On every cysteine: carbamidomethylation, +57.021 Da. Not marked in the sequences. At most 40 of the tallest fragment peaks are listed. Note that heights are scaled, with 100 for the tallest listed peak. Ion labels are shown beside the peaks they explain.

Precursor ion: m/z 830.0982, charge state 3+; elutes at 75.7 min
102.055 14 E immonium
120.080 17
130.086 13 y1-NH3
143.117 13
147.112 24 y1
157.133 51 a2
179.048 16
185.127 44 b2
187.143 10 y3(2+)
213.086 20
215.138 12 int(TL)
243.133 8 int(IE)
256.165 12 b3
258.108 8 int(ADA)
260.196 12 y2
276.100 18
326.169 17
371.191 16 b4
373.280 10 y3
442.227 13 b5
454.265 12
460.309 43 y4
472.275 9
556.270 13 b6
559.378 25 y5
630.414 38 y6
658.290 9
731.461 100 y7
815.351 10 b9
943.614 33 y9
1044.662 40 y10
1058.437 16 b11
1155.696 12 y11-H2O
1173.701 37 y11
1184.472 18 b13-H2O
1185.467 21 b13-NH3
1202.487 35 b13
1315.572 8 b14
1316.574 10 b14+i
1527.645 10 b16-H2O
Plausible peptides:
* AIADANSGDNESGIETLVTAVSLIK (99%)
Mods: none
Elemental formula: C105H178N28O41
Mass error: +0.9 ppm
Intensity explained: 84%
Bonds covered: 18 of 24
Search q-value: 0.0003
Protein match: Cleavage and polyadenylation specificity factor subunit 6-like isoform X1 (LOC116300745, A0A6P8IFR0)
Measured neutral mass: 2487.273 Da

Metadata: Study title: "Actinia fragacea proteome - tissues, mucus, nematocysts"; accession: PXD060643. Organism of origin: Actinia fragacea. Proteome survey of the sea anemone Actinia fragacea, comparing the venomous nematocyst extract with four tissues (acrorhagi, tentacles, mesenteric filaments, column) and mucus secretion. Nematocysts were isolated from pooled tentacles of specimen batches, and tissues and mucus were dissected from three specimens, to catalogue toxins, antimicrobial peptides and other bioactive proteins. Experimental condition: extract: SDT buffer protein extract, trypsin digest. Peptides were produced with trypsin as the protease. Which instrument? Q Exactive HF.